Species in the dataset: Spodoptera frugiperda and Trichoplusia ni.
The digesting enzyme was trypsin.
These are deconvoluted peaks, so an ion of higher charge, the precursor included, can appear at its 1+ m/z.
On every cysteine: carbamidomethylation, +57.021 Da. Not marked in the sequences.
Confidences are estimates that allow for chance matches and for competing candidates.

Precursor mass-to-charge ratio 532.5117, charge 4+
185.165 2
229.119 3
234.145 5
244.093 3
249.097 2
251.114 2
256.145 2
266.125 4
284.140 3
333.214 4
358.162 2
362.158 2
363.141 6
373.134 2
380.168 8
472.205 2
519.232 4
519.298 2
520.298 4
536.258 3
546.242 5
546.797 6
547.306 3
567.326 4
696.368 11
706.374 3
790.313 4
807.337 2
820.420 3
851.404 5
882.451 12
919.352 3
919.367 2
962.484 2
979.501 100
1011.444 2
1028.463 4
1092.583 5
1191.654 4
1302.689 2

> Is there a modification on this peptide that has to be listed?
No reportable modification.

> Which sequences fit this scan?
{"QHNPSNEEVIPWETYRK": "very high"}

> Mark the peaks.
[(567.326, "y4"), (696.368, "y5"), (882.451, "y6"), (979.501, "y7"), (1092.583, "y8"), (546.797, "y8(2+)"), (1191.654, "y9"), (266.125, "b2"), (380.168, "b3"), (807.337, "b7"), (1302.689, "y10-18"), (249.097, "b2-17"), (362.158, "b3-18"), (363.141, "b3-17"), (546.242, "b5-18"), (790.313, "b7-17"), (919.352, "b8-17"), (229.119, "internal EV"), (244.093, "internal NE"), (256.145, "internal PW-28"), (284.140, "internal PW"), (358.162, "internal EEV"), (373.134, "internal NEE"), (472.205, "internal NEEV")]